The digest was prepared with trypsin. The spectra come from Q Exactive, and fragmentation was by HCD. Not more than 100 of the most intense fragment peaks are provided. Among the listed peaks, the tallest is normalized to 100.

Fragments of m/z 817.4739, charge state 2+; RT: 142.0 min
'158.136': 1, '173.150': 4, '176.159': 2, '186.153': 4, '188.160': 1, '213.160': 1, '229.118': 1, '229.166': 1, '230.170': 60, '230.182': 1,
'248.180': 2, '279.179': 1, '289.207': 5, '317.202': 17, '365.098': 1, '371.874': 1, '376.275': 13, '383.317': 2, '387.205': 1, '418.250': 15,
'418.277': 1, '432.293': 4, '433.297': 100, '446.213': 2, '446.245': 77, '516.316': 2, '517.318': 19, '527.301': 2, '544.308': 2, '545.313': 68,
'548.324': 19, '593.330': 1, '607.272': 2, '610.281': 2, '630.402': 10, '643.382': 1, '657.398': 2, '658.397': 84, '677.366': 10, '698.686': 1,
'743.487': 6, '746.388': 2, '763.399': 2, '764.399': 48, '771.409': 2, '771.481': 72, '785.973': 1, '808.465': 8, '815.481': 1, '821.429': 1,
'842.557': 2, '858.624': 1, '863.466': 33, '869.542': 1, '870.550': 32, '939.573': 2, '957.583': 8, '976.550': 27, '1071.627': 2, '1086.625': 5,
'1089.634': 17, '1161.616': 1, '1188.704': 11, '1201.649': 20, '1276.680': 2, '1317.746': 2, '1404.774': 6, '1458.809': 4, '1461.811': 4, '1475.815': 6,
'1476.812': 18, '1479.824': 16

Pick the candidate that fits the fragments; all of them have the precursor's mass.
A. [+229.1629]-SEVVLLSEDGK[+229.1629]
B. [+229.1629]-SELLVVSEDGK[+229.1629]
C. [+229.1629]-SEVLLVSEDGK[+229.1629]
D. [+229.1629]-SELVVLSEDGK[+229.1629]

Answer: C
b and y ions matched in the spectrum: 15 for A, 15 for B, 19 for C and 15 for D.

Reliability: confident, 99%
Peak assignments: 433.297 y2, 658.397 b4, 446.245 b2, 771.481 b5, 545.313 b3, 230.170 cleaved tag, 764.399 y5, 863.466 y6, 870.550 b6, 976.550 y7, 1201.649 b9, 517.318 a3, 548.324 y3, 1089.634 y8, 317.202 b1, 418.250 a2, 376.275 y1, 1188.704 y9, 677.366 y4, 630.402 a4, 957.583 b7, 808.465 parent-H2O++, 743.487 a5, 289.207 a1, 1086.625 b8, 1317.746 y10, 527.301 b3-H2O, 842.557 a6, 1071.627 y8-H2O, 746.388 y5-H2O, 939.573 b7-H2O, 229.118 int EV, 213.160 int VL